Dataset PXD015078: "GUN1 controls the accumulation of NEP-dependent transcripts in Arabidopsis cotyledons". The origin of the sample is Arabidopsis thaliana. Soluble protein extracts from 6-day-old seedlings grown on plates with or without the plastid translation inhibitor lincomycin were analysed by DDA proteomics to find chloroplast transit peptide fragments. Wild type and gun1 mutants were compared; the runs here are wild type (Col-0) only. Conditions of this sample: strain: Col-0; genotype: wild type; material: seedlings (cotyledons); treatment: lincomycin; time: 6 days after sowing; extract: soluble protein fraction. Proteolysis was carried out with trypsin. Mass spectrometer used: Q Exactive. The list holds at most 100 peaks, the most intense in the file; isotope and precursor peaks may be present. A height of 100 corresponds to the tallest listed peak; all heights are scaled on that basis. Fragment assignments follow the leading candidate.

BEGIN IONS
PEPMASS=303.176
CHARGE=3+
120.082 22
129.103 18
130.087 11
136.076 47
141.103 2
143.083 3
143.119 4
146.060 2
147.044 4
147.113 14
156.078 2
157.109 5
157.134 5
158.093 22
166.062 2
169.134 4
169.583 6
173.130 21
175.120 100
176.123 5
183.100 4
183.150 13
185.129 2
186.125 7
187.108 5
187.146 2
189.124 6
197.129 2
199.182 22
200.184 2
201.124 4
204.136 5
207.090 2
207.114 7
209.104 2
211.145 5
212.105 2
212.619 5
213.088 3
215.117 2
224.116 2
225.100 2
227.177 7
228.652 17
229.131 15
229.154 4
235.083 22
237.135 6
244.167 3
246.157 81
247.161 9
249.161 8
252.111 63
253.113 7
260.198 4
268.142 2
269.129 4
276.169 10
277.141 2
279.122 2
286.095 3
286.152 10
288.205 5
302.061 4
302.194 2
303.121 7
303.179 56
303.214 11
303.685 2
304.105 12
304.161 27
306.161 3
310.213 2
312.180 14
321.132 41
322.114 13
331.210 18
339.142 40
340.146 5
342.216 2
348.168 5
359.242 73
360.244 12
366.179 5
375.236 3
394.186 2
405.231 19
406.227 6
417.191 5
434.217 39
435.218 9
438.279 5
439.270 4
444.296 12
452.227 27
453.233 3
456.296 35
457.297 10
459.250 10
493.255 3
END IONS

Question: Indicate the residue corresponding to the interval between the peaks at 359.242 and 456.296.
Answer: A difference of 97.054 is observed; it matches proline (P), residue mass 97.053.

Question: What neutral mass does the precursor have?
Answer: Neutral mass = 3 × (m/z − 1.00728) = 906.506 Da.

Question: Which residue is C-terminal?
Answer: Arginine [R].

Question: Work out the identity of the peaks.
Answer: 175.120 -> y(1) | 246.157 -> y(2) | 359.242 -> y(3) | 252.111 -> b(2) | 303.179 -> precursor+++ | 321.132 -> b(3)-H2O | 339.142 -> b(3) | 434.217 -> b(4)-H2O | 456.296 -> y(4) | 452.227 -> b(4) | 158.093 -> y(1)-NH3 | 235.083 -> b(2)-NH3 | 173.130 -> internal SL-CO | 228.652 -> y(4)++ | 229.131 -> y(2)-NH3 | 322.114 -> b(3)-NH3 | 183.150 -> internal LP-CO | 360.244 -> y(3) iso1 | 457.297 -> y(4) iso1 | 247.161 -> y(2) iso1 | 435.218 -> b(4)-H2O iso1 | 253.113 -> b(2) iso1 | 340.146 -> b(3) iso1 | 176.123 -> y(1) iso1 | 157.134 -> internal LA-CO | 211.145 -> internal LP | 157.109 -> y(1)-H2O | 439.270 -> y(4)-NH3 | 201.124 -> internal SL | 229.154 -> y(4)++ iso1 | 453.233 -> b(4) iso1 | 225.100 -> internal HS | 342.216 -> y(3)-NH3 | 185.129 -> internal LA | 207.090 -> internal HS-H2O | 224.116 -> a(2)

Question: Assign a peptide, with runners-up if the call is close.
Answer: NHSLPLAR 99%

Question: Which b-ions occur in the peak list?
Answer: b2, b3 and b4.

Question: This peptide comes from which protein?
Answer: Nuclear transcription factor Y subunit C-9 (NFYC9, Q8L4B2), residues 78 to 85; the same sequence is also encoded elsewhere (other genes: 1).

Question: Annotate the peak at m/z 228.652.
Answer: The ion y(4)++ gives the peak at m/z 228.652; it corresponds to the last 4 residues (PLAR), charge 2+.

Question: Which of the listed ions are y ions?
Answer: y1, y2, y3 and y4.